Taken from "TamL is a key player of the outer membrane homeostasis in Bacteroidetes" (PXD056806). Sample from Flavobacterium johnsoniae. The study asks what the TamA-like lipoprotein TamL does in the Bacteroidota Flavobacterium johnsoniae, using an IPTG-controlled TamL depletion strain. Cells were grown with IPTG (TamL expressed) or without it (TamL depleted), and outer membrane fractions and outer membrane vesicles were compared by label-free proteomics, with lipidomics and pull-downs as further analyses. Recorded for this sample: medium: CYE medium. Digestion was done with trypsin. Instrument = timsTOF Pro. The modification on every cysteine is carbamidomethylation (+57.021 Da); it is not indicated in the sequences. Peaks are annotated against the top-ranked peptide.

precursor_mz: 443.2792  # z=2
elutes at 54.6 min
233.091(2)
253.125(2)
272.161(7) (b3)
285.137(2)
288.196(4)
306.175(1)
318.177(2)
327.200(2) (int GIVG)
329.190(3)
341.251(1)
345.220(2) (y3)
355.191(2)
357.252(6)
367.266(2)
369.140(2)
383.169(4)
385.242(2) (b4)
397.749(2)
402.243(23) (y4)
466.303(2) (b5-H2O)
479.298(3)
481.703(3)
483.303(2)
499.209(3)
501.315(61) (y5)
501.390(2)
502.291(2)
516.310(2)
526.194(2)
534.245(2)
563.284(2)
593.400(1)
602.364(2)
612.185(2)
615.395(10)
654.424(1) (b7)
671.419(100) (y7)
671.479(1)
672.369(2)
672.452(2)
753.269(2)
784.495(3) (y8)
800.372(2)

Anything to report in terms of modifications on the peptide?
None.

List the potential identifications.
TLGIVGIGR
ID confidence: almost certain
Other candidates: none